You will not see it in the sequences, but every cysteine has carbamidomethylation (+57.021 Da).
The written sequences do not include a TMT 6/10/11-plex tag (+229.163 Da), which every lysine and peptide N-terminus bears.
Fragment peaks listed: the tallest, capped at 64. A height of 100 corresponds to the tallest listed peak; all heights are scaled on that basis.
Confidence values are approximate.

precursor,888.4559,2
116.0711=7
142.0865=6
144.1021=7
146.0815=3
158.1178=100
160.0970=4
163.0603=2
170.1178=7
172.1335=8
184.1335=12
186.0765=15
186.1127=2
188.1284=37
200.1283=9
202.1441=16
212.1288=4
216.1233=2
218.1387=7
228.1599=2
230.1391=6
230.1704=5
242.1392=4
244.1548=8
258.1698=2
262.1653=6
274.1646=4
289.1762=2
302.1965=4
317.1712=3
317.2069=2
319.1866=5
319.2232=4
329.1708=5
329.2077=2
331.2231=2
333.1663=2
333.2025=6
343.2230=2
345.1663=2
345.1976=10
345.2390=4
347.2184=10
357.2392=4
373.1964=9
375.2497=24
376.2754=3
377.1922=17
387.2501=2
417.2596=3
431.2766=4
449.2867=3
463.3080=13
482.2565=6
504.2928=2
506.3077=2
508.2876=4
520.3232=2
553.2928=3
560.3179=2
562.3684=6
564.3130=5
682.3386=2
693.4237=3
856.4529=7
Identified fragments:
230.17	intact tag
345.20	b1
376.28	y1
463.31	y2
482.26	b2
553.29	b3
682.34	b4
856.45	precursor-CH4SO++
Top hit: DHAEM(+15.99)QAAVDSK
Confidence: 90%
Competing matches: nothing close
PTMs: oxidation on M5; Formula: C68[13C]8H124N18[15N]2O26S; Monoisotopic mass: 1774.8925 Da; Matched intensity: 10%; Bonds covered: 6 of 11; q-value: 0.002; Source protein: Disabled homolog 2-interacting protein (Dab2ip, Q3UHC7); Neutral mass: 1774.897 Da

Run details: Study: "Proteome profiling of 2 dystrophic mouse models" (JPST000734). The specimen is from Mus musculus. Sample conditions: strain: C57BL/6 background; material: tibialis anterior muscle; health: mixed: healthy and Duchenne muscular dystrophy models; multiplexed genotypes: wild type, mdx, mdx52 (3 mice each); fraction: IEF fraction 43. Enzyme: trypsin. Tandem mass spectra were obtained on Q Exactive by means of HCD fragmentation.